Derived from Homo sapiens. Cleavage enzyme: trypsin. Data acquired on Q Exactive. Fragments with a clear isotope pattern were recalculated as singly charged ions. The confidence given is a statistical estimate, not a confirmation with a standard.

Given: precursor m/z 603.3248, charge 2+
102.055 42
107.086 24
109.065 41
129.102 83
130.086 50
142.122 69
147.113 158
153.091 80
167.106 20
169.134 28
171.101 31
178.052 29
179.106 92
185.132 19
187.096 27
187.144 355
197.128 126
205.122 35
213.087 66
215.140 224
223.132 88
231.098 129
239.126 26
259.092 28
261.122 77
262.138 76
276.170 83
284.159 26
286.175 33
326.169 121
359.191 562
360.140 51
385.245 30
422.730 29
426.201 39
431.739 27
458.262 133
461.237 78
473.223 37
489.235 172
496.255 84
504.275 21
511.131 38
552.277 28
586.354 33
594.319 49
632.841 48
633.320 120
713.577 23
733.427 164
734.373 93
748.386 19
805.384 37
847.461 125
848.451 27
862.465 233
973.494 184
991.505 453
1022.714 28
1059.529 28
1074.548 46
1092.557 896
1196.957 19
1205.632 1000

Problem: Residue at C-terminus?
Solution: Lysine, written K.

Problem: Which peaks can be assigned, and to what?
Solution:
- 147.113: y1
- 262.138: y2
- 359.191: y3
- 458.262: y4
- 586.354: y5
- 733.427: y6
- 862.465: y7
- 431.739: y7++
- 991.505: y8
- 496.255: y8++
- 1092.557: y9
- 215.140: b2
- 473.223: b4
- 748.386: b6
- 847.461: b7
- 1059.529: b9
- 129.102: y1-H2O
- 130.086: y1-NH3
- 422.730: y7-H2O++
- 973.494: y8-H2O
- 1074.548: y9-H2O
- 197.128: b2-H2O
- 326.169: b3-H2O
- 187.144: a2
- 594.319: p-H2O++
- 1205.632: p
- 213.087: internal-PD
- 231.098: internal-TE
- 259.092: internal-EE
- 276.170: internal-FK
- 360.140: internal-TEE
- 102.055: imm(E)

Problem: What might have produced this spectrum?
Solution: ITEEFKVPDK
Confidence: 99%